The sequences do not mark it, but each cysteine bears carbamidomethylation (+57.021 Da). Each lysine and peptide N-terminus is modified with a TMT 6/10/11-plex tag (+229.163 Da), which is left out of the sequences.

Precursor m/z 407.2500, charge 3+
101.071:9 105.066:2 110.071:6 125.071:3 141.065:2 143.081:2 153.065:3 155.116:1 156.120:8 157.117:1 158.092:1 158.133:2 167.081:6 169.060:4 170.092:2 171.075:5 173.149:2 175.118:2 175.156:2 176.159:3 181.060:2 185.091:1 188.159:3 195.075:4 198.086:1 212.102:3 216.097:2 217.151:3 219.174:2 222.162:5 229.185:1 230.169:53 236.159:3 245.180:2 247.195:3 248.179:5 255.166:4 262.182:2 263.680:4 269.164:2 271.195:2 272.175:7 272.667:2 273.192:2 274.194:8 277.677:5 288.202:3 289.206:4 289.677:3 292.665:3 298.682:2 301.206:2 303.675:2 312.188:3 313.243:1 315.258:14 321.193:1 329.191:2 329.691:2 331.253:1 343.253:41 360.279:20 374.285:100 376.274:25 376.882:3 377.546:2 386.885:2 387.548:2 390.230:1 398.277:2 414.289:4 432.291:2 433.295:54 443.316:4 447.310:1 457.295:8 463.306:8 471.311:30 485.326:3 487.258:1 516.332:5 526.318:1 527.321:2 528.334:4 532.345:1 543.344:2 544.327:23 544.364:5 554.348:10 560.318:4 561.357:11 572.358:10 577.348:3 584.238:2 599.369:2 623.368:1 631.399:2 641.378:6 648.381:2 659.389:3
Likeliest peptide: LQTSQGK
Estimated probability: 99%
Other possibilities: none in contention
Formula: C47[13C]8H96N12[15N]2O16 | Calculated mass: 1218.7338 Da | Mass error: -4.6 ppm | Intensity explained: 47% | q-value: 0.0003 | Protein: Phosphatidylinositol 3,4,5-trisphosphate 5-phosphatase 1 (Inpp5d, Q9ES52) | Residues: 856-862 | Protein's organism: Mus musculus | Precursor neutral mass: 1218.728 Da
Interpreted peaks: 101.071 imm. Q; 217.151 y2++; 230.169 cleaved tag; 272.667 y3-NH3++; 315.258 a1; 343.253 b1; 376.274 y1; 433.295 y2; 443.316 a2; 471.311 b2; 543.344 y3-H2O; 544.327 y3-NH3; 544.364 a3; 554.348 b3-H2O; 561.357 y3; 572.358 b3; 631.399 a4; 641.378 b4-H2O; 648.381 y4; 659.389 b4

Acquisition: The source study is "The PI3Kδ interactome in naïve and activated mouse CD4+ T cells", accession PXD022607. organism=Mus musculus. Sample conditions: material: CD4+ T cell blasts; extract: streptavidin affinity purification; mixed: p110δ-AviTag vs control pull-down, unstimulated vs TCR-stimulated. The proteins had been digested by trypsin. Spectra were recorded on Q Exactive Plus using HCD fragmentation.